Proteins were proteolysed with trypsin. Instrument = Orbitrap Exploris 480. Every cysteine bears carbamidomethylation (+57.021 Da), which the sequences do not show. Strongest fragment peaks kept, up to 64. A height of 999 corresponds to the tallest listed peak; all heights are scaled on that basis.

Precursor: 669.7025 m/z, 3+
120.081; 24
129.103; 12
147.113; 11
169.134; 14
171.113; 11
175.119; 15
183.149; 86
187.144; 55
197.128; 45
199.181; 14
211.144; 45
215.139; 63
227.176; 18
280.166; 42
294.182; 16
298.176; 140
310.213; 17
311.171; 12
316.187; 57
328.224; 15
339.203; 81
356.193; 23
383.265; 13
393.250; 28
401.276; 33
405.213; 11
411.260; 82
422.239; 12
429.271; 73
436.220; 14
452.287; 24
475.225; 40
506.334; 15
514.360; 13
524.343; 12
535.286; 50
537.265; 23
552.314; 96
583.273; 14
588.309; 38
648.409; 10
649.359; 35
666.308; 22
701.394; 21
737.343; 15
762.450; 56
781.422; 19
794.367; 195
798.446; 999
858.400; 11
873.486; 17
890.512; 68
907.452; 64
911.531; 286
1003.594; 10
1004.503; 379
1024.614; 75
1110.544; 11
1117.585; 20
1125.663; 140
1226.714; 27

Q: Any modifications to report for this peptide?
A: Negative.

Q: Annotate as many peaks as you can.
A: 120.081: Imm-F | 129.103: y1-18 | 147.113: y1 | 171.113: b2 | 294.182: y2 | 310.213: VPI internal | 311.171: NPV internal | 339.203: PIQ internal | 356.193: b4 | 405.213: y3-17 | 422.239: y3 | 436.220: b5-17 | 452.287: PIQI internal | 535.286: b6-17 | 537.265: y4 | 552.314: b6 | 583.273: PIGAED internal | 648.409: PVPIQI internal | 649.359: b7 | 666.308: y5 | 737.343: y6 | 762.450: b8 | 794.367: y7 | 873.486: b9-17 | 890.512: b9 | 907.452: y8 | 1003.594: b10 | 1004.503: y9 | 1117.585: y10

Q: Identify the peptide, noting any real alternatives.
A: LGANPVPIQIPIGAEDQFK
Assignment confidence: very strong, 99%
Probable second peptide in the scan: ITTILPILGGGER [z=2] - 175.119: y1 | 215.139: b2 | 316.187: b3 | 429.271: b4 | 475.225: y5 | 588.309: y6 | 701.394: y7 | 798.446: y8 | 911.531: y9 | 1024.614: y10 | 1125.663: y11 | 1226.714: y12